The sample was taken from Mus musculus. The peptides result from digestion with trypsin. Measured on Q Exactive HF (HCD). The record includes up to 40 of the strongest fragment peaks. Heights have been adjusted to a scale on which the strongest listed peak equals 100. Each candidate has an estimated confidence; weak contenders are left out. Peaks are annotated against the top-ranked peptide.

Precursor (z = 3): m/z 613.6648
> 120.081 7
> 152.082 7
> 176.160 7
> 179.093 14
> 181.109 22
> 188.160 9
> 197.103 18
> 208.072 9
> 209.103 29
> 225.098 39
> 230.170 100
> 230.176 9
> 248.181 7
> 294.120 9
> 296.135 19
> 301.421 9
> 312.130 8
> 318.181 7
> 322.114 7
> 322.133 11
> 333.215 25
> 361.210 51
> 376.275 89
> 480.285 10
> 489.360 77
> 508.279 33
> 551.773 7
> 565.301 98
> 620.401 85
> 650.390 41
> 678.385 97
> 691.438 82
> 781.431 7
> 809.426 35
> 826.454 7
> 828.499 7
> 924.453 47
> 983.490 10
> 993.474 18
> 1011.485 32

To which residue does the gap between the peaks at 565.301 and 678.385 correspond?
The gap comes to 113.084. The residue that fits is leucine or isoleucine (L/I), residue mass 113.084.

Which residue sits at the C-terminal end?
Lysine (K).

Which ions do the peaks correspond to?
120.081: imm(F); 181.109: internal HA-CO; 197.103: internal SH-CO; 209.103: internal HA; 225.098: internal SH; 230.170: intact tag; 296.135: internal SHA; 318.181: internal FGL; 333.215: a1+; 361.210: b1+; 376.275: y1+; 480.285: a2+; 489.360: y2+; 508.279: b2+; 565.301: b3+; 620.401: y3+; 650.390: a4+; 678.385: b4+; 691.438: y4+; 781.431: a5+; 809.426: b5+; 828.499: y5+; 924.453: b6+; 983.490: a7+; 993.474: b7-H2O+; 1011.485: b7+

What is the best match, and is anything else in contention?
(tmt)-MFGLMN(deam)SHAMLK(tmt), probability 0.99

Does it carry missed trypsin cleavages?
Count: 0.

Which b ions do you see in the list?
b1, b2, b3, b4, b5, b6 and b7.

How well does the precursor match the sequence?
Error in ppm: +3.7 (calculated m/z 613.6626).

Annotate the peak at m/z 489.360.
Ion y2+ is the peak at m/z 489.360: the last 2 residues (LK), charge 1+.